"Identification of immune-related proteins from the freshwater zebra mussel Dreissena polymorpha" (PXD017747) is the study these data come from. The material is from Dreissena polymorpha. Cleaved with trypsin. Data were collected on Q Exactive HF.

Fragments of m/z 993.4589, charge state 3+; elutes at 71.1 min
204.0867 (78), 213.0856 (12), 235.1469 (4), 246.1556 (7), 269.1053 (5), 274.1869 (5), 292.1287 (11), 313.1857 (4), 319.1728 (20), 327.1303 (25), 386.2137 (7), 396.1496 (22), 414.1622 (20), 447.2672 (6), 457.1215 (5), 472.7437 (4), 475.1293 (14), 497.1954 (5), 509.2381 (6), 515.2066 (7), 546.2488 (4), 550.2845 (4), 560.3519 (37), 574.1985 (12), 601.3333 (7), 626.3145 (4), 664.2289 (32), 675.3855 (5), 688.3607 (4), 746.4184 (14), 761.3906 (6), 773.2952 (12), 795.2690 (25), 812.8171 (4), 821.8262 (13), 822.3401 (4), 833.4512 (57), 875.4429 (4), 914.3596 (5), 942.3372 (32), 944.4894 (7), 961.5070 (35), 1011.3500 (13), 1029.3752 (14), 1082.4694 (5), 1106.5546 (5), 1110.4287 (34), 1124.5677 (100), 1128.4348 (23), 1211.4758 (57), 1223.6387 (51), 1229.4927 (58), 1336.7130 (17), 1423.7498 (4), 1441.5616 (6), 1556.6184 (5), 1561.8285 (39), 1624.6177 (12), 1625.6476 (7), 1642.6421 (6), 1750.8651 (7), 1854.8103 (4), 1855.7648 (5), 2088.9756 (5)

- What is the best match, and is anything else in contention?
  [Gln->pyro-Glu]-QDGGGEHMFSVTPDNSLVYQSADLKGSR (0.99)

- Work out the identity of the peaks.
  319.17 y3 | 447.27 y4 | 560.35 y5 | 675.39 y6 | 746.42 y7 | 833.45 y8 | 961.51 y9 | 1124.57 y10 | 1223.64 y11 | 1336.71 y12 | 1423.75 y13 | 875.44 y16^2+ | 664.23 b7 | 795.27 b8 | 942.34 b9 | 1029.38 b10 | 1128.43 b11 | 1229.49 b12 | 1441.56 b14 | 1642.64 b16 | 821.83 b16^2+ | 1854.81 b18 | 944.49 y9-NH3 | 472.74 y9-NH3^2+ | 1106.55 y10-H2O | 1011.35 b10-H2O | 1110.43 b11-H2O | 1211.48 b12-H2O | 1624.62 b16-H2O | 812.82 b16-H2O^2+ | 213.09 internal PD | 269.11 internal HM | 292.13 internal YQ | 327.13 internal PDN | 414.16 internal PDNS | 626.31 internal PDNSLV

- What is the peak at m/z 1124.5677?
  The signal at m/z 1124.5677 is annotated y10: the last 10 residues (YQSADLKGSR), charge 1+.

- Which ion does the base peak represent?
  Peak at m/z 1124.5677, assigned y10: the last 10 residues (YQSADLKGSR), charge 1+.

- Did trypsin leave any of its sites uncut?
  Yes, 1: after K25.